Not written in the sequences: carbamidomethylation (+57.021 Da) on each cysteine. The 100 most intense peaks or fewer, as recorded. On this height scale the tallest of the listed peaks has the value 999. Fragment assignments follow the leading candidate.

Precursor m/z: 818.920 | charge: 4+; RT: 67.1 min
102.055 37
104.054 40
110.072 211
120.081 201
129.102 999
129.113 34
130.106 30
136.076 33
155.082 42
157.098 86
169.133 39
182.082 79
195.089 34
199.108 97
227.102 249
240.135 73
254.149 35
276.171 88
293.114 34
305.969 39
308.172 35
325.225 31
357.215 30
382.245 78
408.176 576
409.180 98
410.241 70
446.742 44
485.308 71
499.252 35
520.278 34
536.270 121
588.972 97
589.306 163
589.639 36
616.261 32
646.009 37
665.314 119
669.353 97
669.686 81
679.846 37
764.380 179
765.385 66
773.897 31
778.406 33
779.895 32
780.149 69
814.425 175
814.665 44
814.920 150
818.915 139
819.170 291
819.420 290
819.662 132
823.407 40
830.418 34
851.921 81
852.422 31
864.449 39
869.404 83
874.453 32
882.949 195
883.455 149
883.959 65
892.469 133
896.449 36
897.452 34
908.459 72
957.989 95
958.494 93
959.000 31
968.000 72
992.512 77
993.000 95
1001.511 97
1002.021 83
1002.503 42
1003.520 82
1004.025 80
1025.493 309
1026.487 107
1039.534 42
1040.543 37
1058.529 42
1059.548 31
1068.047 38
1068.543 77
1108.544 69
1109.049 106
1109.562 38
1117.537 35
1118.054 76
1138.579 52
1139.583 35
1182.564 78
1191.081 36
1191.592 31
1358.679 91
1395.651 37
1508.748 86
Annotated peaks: 129.102 a(2) | 408.176 y(3) | 1025.493 b(10) | 819.170 p^4 isotope | 819.420 p^4 2nd isotope | 227.102 int. PE | 110.072 immonium H | 120.081 immonium F | 882.949 y(15)^2 | 764.380 y(6) | 814.425 y(14)^2 | 589.306 y(15)^3 isotope | 814.920 p-17^4 isotope | 883.455 y(15)^2 isotope | 818.915 p^4 | 892.469 y(7) | 536.270 y(4) | 665.314 y(5) | 1109.049 b(22)-17^2 | 409.180 y(3) isotope | 199.108 int. PE-28 | 1001.511 b(20)^2 | 588.972 y(15)^3 | 669.353 y(18)^3 | 957.989 b(19)^2 | 993.000 b(20)-17^2 | 958.494 b(19)^2 isotope | 1358.679 y(11) | 276.171 int. FK | 1508.748 b(15) | 157.098 b(2) | 1002.021 b(20)^2 isotope | 1003.520 y(18)^2 | 669.686 y(18)^3 isotope | 851.921 b(17)^2 | 1004.025 y(18)^2 isotope | 182.082 y(1) | 382.245 a(5) | 1182.564 b(23)-17^2 | 1068.543 y(19)^2 isotope | 992.512 b(20)-18^2 | 908.459 b(18)^2 | 968.000 y(17)^2 | 485.308 int. KVEK | 410.241 b(5) | 1108.544 b(22)-18^2 | 780.149 y(28)^4 isotope | 765.385 y(6) isotope | 883.959 y(15)^2 2nd isotope | 1138.579 b(11) | 814.665 p-17^4 | 446.742 y(7)^2 | 155.082 int. GP | 1039.534 y(8) | 1058.529 b(21)-17^2 | 104.054 immonium M | 823.407 b(16)^2 | 1068.047 y(19)^2 | 102.055 immonium E | 679.846 y(11)^2 | 1395.651 b(14) | 1040.543 y(8) isotope | 589.639 y(15)^3 2nd isotope | 896.449 b(9) | 1191.081 b(23)^2 | 308.172 int. GIH | 1117.537 b(22)^2 | 254.149 int. VGP | 1139.583 b(11) isotope | 520.278 y(8)^2 | 897.452 b(9) isotope | 195.089 int. HG | 293.114 y(2)-18 | 136.076 immonium Y | 779.895 y(28)^4 | 874.453 y(7)-18 | 852.422 b(17)^2 isotope | 1059.548 y(19)-17^2 | 1191.592 b(23)^2 isotope | 959.000 b(19)^2 2nd isotope | 325.225 int. PVK | 357.215 int. VKE | 130.106 a(2) isotope
Peptide: GVGPVKENDEIEAGIHGLVSMTFKVEKPEY
Estimated confidence: 99%
Modified residues: none; Molecular formula: C146H230N36O47S; Monoisotopic mass: 3271.6435 Da; Share of listed intensity explained: 90%; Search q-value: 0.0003; From protein: Oxaloacetate tautomerase FAHD1, mitochondrial (FAHD1, Q6P587); Protein positions: 192-221

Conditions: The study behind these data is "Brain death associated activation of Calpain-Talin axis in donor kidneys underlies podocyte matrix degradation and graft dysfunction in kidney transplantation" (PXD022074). The sample derives from Homo sapiens. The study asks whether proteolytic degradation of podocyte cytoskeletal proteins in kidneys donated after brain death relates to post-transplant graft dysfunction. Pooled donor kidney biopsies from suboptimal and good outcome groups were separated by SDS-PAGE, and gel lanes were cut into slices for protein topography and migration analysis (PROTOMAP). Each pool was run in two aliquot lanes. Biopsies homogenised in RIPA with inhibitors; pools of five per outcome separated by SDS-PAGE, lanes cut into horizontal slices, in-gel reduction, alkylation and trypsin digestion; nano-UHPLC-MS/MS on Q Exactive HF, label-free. Experimental condition: run type: fraction series; material: kidney cortex biopsy, pooled; fraction: gel slice 19. Proteolytic enzyme: trypsin. Instrument: Q Exactive HF.